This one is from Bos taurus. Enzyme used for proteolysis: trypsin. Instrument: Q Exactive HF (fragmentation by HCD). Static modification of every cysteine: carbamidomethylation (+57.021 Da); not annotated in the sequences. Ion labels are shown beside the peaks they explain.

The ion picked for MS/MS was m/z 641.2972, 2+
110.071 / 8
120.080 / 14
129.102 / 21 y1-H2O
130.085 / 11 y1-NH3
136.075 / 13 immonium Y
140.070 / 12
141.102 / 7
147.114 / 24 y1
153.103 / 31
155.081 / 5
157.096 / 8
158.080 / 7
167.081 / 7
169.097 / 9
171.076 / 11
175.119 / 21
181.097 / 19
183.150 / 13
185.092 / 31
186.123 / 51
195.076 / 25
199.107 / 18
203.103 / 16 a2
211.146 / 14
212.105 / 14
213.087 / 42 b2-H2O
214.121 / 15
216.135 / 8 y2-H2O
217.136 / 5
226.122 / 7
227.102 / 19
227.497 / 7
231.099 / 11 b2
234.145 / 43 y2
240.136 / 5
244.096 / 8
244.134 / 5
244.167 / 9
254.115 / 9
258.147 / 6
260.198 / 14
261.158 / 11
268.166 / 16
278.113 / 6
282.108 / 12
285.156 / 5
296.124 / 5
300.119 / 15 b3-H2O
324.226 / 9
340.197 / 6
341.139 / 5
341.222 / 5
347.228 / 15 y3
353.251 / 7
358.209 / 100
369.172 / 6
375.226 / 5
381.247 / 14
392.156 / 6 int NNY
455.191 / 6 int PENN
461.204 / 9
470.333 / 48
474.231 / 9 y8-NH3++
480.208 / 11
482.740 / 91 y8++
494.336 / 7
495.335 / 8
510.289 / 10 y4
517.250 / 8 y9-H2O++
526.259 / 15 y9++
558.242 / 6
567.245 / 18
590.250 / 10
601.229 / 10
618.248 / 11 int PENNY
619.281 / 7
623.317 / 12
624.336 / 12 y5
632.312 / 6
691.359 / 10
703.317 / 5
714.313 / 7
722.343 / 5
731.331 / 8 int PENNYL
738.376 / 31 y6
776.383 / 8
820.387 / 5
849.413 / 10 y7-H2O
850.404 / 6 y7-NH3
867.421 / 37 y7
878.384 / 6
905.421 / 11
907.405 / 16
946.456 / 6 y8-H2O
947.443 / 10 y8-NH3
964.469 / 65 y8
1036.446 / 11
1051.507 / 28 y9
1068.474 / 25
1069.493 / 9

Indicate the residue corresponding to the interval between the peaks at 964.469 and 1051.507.
The spacing of 87.038 matches serine (S), whose residue mass is 87.032.

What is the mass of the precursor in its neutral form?
Neutral mass: 1280.580 Da; formula: (m/z − 1.00728) × 2.

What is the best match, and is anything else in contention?
ETSPENNYLSK - 99%